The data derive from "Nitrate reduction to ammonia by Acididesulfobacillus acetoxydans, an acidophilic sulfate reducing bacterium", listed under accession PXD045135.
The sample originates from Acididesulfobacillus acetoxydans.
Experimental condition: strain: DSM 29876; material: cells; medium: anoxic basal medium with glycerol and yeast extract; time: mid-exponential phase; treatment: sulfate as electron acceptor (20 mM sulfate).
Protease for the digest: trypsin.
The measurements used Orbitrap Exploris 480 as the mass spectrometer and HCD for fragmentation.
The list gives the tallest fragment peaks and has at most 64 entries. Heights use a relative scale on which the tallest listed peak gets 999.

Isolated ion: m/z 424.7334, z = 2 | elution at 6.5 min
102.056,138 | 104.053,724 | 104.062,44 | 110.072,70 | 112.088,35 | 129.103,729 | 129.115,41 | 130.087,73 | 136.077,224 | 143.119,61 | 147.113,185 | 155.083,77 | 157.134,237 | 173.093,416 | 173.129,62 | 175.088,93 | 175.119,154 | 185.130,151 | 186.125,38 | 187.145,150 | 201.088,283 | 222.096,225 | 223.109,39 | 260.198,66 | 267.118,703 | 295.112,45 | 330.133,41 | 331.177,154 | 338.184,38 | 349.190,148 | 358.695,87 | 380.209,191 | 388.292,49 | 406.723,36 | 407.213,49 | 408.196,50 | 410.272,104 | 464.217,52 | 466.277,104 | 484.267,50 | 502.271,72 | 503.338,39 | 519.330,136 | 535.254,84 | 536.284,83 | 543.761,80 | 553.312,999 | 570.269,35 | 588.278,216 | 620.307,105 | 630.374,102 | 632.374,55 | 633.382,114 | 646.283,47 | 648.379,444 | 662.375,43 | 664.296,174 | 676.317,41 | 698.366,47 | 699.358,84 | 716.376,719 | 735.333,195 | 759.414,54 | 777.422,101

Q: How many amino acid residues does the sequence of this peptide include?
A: 7 residues long.

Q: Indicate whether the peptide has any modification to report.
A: No, none.

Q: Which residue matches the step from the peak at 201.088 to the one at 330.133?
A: The match is glutamate (E): gap 129.045, residue mass 129.043.

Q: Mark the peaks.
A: 102.056 (imm E) | 104.053 (imm M) | 129.103 (y1-H2O) | 130.087 (y1-NH3) | 147.113 (y1) | 173.093 (a2) | 201.088 (b2) | 260.198 (y2) | 330.133 (b3) | 380.209 (y6-H2O^2) | 388.292 (y3) | 502.271 (EMKL internal) | 519.330 (y4) | 630.374 (y5-H2O) | 648.379 (y5) | 759.414 (y6-H2O) | 777.422 (y6)

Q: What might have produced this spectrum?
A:
1. AEEMKLK (99%)

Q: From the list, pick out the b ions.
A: b2 and b3.

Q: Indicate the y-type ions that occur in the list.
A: y1, y2, y3, y4, y5 and y6.

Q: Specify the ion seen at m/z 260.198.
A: Ion y2 is the peak at m/z 260.198: the last 2 residues (LK), charge 1+.